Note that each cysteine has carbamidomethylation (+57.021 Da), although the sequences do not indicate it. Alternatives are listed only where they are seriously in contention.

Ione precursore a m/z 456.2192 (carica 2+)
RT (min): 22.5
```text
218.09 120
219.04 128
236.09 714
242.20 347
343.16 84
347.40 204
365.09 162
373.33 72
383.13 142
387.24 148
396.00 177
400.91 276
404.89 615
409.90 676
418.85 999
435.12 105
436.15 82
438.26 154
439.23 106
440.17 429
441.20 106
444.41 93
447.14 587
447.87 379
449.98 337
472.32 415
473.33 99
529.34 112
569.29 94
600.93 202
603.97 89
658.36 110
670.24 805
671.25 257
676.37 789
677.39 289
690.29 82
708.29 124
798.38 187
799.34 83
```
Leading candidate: LKTEGFCG (prob. 99%)
PTMs: only the fixed ones
Precursor error: +2.2 ppm
Matched intensity: 63%
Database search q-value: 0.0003
Precursor neutral mass: 910.424 Da
Order not shown by the fragments: none
Ion assignments:
y2+: 236.09
y3+: 383.13
y4+: 440.17
y5+: 569.29
y6+: 670.24
y7+: 798.38
b2+: 242.20
b3+: 343.16
b4+: 472.32
b5+: 529.34
b6+: 676.37
b7++: 418.85
y2-H2O+: 218.09
y3-H2O+: 365.09
b6-H2O+: 658.36
p-H2O++: 447.14
y4+ isotope: 441.20
b4+ isotope: 473.33
y6+ isotope: 671.25
b6+ isotope: 677.39
y7+ isotope: 799.34

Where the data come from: Synthetic tryptic peptide pools, 1 h LC gradient, Orbitrap Fusion Lumos, DDA with HCD, ion trap CID, ETD fragmentation methods. The sample: run type: standard; material: synthetic tryptic peptide pool. Precursor fragmentation: CID. Fragment tolerance: 0.5 m/z. No biological sample was used; the peptides were synthesised.